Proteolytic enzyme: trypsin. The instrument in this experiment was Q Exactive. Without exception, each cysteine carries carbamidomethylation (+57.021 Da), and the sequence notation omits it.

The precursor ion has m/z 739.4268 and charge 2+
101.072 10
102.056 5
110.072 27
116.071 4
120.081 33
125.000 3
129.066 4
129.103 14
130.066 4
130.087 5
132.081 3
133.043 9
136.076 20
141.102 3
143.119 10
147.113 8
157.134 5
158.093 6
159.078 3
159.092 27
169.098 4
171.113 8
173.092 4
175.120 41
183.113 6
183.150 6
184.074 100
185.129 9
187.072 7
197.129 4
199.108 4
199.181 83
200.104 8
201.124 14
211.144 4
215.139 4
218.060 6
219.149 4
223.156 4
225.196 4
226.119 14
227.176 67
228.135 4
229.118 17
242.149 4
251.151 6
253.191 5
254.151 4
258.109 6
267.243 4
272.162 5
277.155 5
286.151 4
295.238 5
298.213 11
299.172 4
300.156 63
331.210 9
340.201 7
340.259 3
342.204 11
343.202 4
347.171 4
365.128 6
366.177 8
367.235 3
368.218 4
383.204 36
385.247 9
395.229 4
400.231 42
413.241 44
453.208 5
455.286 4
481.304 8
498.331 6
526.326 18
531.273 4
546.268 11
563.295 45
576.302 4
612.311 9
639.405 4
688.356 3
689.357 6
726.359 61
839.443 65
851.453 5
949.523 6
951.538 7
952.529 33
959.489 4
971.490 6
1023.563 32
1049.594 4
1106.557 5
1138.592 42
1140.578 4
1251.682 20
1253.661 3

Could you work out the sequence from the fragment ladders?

A precursor at m/z 739.4268 with charge 2+ means a neutral mass of 1476.839 Da.

Beginning at water plus a proton (19.018), read the y ions from the C-terminus:
y1 175.120: +156.102 = R
y3 400.231: +225.111 = a gap, perhaps P + Q
y4 563.295: +163.064 = Y
y5 726.359: +163.064 = Y
y6 839.443: +113.084 = L/I
y7 952.529: +113.086 = L/I
y8 1023.563: +71.034 = A
y9 1138.592: +115.029 = D
y10 1251.682: +113.090 = L/I
MH+ minus the last y ion: 226.16 = tentatively L/I + L/I

b series, read from the N-terminus, beginning at a proton (1.007):
b2 227.176: +226.169 = tentatively L/I + L/I
b3 340.259: +113.083 = L/I
b4 455.286: +115.027 = D
b5 526.326: +71.040 = A
b6 639.405: +113.079 = L/I

Together the steps give <gap 226.169>LDALLYY<gap 225.111>R, with each open stretch written as its mass. Mass does not tell L from I, so L stands for either.

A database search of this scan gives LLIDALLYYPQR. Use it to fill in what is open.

- LL: calculated 226.168, observed 226.169
- PQ: calculated 225.111, observed 225.111
Total: 1476.834 Da calculated, 1476.839 Da from the precursor.

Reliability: 0.99
Interpreted peaks: immonium Q = 101.072; immonium Y = 136.076; int AL-CO = 157.134; y(1)-NH3 = 158.093; int DA-CO = 159.078; y(1) = 175.120; int AL = 185.129; int DA = 187.072; a(2) = 199.181; int ID-CO = 201.124; int PQ = 226.119; b(2) = 227.176; int ID = 229.118; int LY = 277.155; y(2)-NH3 = 286.151; int ALL = 298.213; int IDA = 300.156; b(3) = 340.259; int LID = 342.204; y(3)-NH3 = 383.204; y(3) = 400.231; int LIDA = 413.241; b(4) = 455.286; a(5) = 498.331; b(5) = 526.326; y(4)-NH3 = 546.268; y(4) = 563.295; b(6) = 639.405; y(5) = 726.359; y(6) = 839.443; y(7) = 952.529; y(8) = 1023.563; y(9) = 1138.592; y(10) = 1251.682